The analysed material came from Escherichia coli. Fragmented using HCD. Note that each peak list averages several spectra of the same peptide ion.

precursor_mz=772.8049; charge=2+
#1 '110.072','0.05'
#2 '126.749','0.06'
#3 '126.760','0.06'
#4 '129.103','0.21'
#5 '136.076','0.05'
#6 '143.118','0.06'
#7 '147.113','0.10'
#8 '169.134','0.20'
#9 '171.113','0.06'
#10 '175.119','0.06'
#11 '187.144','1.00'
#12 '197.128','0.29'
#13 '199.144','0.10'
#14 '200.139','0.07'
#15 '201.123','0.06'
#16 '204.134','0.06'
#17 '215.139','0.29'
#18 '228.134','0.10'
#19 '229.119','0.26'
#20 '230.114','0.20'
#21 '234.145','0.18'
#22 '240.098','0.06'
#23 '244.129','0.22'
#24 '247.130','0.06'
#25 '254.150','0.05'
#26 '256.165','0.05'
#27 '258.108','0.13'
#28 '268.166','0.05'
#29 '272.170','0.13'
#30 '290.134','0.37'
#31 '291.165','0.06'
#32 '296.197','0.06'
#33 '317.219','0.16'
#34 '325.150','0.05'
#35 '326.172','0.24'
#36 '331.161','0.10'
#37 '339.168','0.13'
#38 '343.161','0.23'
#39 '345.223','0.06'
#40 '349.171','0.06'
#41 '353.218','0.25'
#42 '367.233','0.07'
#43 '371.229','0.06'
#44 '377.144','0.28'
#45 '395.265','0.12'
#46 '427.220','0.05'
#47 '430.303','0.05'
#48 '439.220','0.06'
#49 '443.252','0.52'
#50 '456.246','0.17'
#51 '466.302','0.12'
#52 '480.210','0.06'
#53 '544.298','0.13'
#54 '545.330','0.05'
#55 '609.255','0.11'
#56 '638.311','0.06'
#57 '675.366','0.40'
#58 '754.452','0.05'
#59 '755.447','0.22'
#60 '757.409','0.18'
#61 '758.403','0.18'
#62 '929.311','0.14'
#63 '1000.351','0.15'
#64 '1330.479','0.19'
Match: TLSDQAC[+57.0215]QD[+45.9877]MDSK [99%]
Mods: carbamidomethylation on C7 and methylthio (MMTS) blocking on D9; Calculated mass: 1543.5953 Da; Bonds covered: 7 of 12
Fragment assignments:
129.103: y1-H2O+
147.113: y1+
187.144: a2+
197.128: b2-H2O+
215.139: b2+
234.145: y2+
331.161: y3-H2O+
349.171: y3+
480.210: y4+
929.311: y7+
1000.351: y8+
1330.479: y11+